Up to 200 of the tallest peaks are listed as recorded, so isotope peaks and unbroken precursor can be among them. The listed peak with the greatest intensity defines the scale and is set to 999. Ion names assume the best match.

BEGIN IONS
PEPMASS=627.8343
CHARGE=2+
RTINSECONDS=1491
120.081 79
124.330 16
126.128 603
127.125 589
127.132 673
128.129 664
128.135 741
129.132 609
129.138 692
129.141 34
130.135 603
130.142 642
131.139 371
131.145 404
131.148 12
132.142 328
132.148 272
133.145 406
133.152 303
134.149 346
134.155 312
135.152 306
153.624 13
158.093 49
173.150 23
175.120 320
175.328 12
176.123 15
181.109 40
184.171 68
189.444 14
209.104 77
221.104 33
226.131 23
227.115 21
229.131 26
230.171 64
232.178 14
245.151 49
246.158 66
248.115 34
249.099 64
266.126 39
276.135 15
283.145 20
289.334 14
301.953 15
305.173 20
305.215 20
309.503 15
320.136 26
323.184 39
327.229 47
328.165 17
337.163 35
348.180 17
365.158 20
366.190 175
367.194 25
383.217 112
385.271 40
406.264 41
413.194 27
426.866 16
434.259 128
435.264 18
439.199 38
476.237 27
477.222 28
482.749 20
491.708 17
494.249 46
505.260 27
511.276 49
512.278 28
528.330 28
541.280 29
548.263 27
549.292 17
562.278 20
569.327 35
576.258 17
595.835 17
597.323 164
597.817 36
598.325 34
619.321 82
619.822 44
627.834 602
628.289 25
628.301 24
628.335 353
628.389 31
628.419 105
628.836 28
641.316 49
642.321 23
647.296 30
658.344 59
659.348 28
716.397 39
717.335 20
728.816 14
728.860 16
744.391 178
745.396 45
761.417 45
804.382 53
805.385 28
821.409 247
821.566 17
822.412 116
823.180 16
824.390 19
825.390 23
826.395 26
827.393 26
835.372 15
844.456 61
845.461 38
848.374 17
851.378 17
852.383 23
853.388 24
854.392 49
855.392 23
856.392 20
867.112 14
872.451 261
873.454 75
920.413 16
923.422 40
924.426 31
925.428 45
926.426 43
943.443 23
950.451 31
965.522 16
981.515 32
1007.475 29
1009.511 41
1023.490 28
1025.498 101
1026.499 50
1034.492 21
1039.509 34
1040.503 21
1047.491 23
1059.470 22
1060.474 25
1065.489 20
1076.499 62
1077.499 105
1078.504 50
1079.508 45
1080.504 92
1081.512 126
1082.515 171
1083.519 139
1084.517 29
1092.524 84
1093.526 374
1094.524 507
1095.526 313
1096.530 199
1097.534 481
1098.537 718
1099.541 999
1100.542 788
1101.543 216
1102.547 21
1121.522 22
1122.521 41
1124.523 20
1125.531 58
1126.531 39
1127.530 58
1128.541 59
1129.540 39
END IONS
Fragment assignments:
ion	m/z
y1 +R	175.120
y2 +A	246.158
y3 +H	383.217
y4 +Q	511.276
y5 +F	658.344
y6 +Y	821.409
b1 +(tmtpro)-E	434.259
b2 +Y	597.323
b3 +F	744.391
b4 +Q	872.451
b5 +H	1009.511
b5 2+	505.260
y1-NH3	158.093
y2-NH3	229.131
y3-NH3	366.190
y4-NH3	494.249
y5-NH3	641.316
y6-NH3	804.382
a1	406.264
a2	569.327
a3	716.397
a4	844.456
a5	981.515
precursor-NH3 2+	619.321
precursor 2+	627.834
internal QHA	337.163
internal FQH	413.194
internal YFQ	439.199
internal YFQH	576.258
immonium F	120.081
cleaved tag	305.215
reporter	126.128
reporter	127.125
reporter	127.132
reporter	128.129
reporter	128.135
reporter	129.132
reporter	129.138
reporter	129.141
reporter	130.135
reporter	130.142
reporter	131.139
reporter	131.145
reporter	131.148
reporter	132.142
reporter	132.148
reporter	133.145
reporter	133.152
reporter	134.149
reporter	134.155
reporter	135.152
y1 isotope	176.123
y3-NH3 isotope	367.194
b1 isotope	435.264
y4 isotope	512.278
b2 isotope	598.325
precursor-NH3 2+ isotope	619.822
precursor 2+ isotope	628.335
precursor 2+ 2nd isotope	628.836
y5-NH3 isotope	642.321
y5 isotope	659.348
b3 isotope	745.396
y6-NH3 isotope	805.385
y6 isotope	822.412
a4 isotope	845.461
b4 isotope	873.454
First choice: (tmtpro)-EYFQHAR, probability 99%
Monoisotopic mass: 1253.6478 Da | Precursor error: +5.0 ppm | Bonds covered: 6 of 6 | Protein match: Phytanoyl-CoA hydroxylase-interacting protein (Phyhip, Q8K0S0)

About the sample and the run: Species of origin: Mus musculus. Conditions of this sample: run type: fraction series; material: hippocampus; fraction: 40. Protease for the digest: trypsin. Setup: Orbitrap Exploris 480, HCD.